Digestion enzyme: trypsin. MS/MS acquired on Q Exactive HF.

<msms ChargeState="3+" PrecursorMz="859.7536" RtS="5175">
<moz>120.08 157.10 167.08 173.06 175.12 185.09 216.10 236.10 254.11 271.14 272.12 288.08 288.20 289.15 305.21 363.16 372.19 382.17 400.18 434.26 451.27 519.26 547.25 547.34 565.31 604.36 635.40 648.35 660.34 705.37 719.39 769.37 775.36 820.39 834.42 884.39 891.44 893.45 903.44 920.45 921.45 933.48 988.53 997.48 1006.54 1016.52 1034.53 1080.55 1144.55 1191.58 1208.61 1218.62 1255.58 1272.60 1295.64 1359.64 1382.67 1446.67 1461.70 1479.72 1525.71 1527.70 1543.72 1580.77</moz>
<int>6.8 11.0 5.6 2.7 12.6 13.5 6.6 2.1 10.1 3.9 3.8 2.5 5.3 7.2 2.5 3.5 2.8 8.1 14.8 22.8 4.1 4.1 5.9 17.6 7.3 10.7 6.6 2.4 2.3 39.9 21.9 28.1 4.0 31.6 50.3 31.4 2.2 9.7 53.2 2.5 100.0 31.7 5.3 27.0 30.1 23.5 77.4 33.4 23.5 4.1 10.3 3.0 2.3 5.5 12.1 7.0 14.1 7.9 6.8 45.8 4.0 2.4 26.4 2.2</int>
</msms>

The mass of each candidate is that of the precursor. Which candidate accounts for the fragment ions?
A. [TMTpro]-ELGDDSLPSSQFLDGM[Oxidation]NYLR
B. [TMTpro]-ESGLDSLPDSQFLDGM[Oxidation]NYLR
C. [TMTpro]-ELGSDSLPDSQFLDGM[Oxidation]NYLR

Answer: A
Count of matched b and y ions: 21 for A, 15 for B and 17 for C.

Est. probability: 99%
Fragment assignments:
175.12 y1
288.20 y2
451.27 y3
565.31 y4
769.37 y6
884.39 y7
997.48 y8
1144.55 y9
1272.60 y10
1359.64 y11
1446.67 y12
1543.72 y13
434.26 b1
547.34 b2
604.36 b3
719.39 b4
834.42 b5
921.45 b6
1034.53 b7
1218.62 b9
1580.77 b12
648.35 y5-CH4SO
705.37 y6-CH4SO
933.48 y8-CH4SO
1080.55 y9-CH4SO
1208.61 y10-CH4SO
1255.58 y10-NH3
1295.64 y11-CH4SO
1382.67 y12-CH4SO
1479.72 y13-CH4SO
1525.71 y13-H2O
820.39 y14-NH3++
903.44 b6-H2O
1016.52 b7-H2O
893.45 a6
1006.54 a7
157.10 internal PS-CO
167.08 internal PS-H2O
173.06 internal GD
185.09 internal PS
216.10 internal SQ
254.11 internal PSS-H2O
272.12 internal PSS
288.08 internal GDD
363.16 internal SQF
400.18 internal PSSQ
547.25 internal PSSQF
660.34 internal PSSQFL
120.08 imm F
305.21 cleaved tag